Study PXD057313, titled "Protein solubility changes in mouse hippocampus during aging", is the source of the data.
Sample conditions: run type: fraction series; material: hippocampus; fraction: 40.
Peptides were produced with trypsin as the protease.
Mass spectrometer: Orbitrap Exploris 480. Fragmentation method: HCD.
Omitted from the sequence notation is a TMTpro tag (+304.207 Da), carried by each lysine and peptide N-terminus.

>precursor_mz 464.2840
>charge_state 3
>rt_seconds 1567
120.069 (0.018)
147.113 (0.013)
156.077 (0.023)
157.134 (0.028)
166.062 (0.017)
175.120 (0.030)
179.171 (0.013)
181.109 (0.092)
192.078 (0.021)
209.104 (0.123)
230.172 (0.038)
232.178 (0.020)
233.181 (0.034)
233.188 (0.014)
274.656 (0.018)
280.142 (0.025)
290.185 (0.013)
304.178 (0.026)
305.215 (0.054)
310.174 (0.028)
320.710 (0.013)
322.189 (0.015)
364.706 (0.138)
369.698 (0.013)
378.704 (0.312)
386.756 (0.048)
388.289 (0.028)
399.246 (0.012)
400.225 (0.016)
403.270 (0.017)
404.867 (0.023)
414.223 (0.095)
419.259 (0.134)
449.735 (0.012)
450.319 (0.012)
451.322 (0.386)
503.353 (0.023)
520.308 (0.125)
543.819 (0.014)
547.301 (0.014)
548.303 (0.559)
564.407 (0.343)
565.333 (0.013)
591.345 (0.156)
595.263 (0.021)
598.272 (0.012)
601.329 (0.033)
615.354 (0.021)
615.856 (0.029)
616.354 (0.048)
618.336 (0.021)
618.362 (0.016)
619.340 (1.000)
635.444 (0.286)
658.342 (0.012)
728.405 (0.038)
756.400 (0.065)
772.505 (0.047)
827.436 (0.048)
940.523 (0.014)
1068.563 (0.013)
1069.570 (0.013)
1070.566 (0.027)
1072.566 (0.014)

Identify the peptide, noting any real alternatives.
- NEAHAIK	very strong

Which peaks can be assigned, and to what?
181.109  internal-AH-28
209.104  internal-AH
280.142  internal-AHA
305.215  intact tag
322.189  internal-HAI
369.698  b4-18^2+
378.704  b4^2+
386.756  y4^2+
414.223  b5^2+
419.259  b1
451.322  y1
520.308  a2
548.303  b2
564.407  y2
591.345  a3
601.329  b3-18
619.340  b3
635.444  y3
728.405  a4
756.400  b4
772.505  y4
827.436  b5
940.523  b6

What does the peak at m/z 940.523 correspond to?
m/z: 940.523 | Ion: b6 | Description: the first 6 residues (NEAHAI), charge 1+